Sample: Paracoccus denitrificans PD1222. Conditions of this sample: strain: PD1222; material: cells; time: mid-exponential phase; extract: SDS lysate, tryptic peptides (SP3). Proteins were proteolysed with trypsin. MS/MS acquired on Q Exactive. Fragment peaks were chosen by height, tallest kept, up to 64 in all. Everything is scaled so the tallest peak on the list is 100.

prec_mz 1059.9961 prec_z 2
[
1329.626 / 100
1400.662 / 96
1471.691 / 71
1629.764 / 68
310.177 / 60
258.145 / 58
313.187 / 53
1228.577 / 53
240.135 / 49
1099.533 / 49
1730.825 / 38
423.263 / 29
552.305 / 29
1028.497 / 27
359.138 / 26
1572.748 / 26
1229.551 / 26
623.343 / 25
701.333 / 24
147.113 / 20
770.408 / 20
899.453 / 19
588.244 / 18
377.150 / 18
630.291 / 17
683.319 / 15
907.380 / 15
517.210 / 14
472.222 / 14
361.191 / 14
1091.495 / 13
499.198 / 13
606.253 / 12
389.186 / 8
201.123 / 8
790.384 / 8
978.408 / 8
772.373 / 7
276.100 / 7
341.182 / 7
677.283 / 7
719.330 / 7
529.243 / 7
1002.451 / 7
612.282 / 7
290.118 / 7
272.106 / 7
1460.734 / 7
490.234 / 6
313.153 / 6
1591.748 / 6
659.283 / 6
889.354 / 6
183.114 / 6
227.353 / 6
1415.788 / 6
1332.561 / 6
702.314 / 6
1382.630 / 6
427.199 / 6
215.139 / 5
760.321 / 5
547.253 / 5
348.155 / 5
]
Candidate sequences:
1. LSGMTGTAATEAEEFAEIYK [0.99]
Elemental formula: C92H143N21O34S; Theoretical neutral mass: 2117.9827 Da; Error: -2.4 ppm; Bond coverage: 18 of 19; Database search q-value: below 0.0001; Organism: Paracoccus denitrificans
Fragment matches: 147.11 is y1, 310.18 is y2, 423.26 is y3, 552.31 is y4, 623.34 is y5, 770.41 is y6, 899.45 is y7, 1028.50 is y8, 1099.53 is y9, 1228.58 is y10, 1329.63 is y11, 1400.66 is y12, 1471.69 is y13, 1572.75 is y14, 1629.76 is y15, 1730.83 is y16, 201.12 is b2, 258.15 is b3, 389.19 is b4, 490.23 is b5, 547.25 is b6, 790.38 is b9, 1091.50 is b12, 183.11 is b2-H2O, 240.14 is b3-H2O, 472.22 is b5-H2O, 529.24 is b6-H2O, 630.29 is b7-H2O, 701.33 is b8-H2O, 772.37 is b9-H2O, 1002.45 is b11-H2O, 361.19 is a4, 272.11 is internal GMT-H2O, 276.10 is internal SGM, 290.12 is internal GMT, 348.16 is internal EFA, 377.15 is internal SGMT